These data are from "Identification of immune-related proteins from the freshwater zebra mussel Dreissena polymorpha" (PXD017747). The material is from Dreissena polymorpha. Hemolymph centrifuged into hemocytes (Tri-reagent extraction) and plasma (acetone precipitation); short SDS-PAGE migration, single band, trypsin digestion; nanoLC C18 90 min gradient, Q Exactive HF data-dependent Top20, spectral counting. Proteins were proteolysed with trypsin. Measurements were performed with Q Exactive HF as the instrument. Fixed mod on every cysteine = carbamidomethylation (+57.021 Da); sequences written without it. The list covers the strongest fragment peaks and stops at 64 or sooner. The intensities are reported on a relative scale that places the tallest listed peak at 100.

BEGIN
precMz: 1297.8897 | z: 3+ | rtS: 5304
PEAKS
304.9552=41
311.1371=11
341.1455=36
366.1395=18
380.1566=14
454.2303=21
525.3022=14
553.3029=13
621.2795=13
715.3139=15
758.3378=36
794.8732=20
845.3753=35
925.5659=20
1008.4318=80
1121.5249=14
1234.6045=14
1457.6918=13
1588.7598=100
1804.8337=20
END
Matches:
* NM[Oxidation]PENLVYEYDDFYFMTDPEQLIYSHWCQK (85%)
* NMPENLVYEYDDFYFM[Oxidation]TDPEQLIYSHWCQK (5%)
Mods: oxidation on M2; Calculated mass: 3890.6579 Da; Mass error: -2.7 ppm; Share of listed intensity explained: 76%; Cleavages seen: 9 of 29; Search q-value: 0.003; Protein: Transglutaminase-like domain-containing protein (DPMN_165243, A0A9D4EVQ6); Stretches of unproven order: N1-L6, V7-M16, T17-D18, P19-Q21, W27-K30
Interpreted peaks under the best match: 311.1371 -> int(FY); 341.1455 -> int(PEN); 454.2303 -> int(PENL); 621.2795 -> y4; 715.3139 -> b6; 758.3378 -> y5; 794.8732 -> y12++; 845.3753 -> y6; 1008.4318 -> y7; 1121.5249 -> y8; 1234.6045 -> y9; 1588.7598 -> y12; 1804.8337 -> y14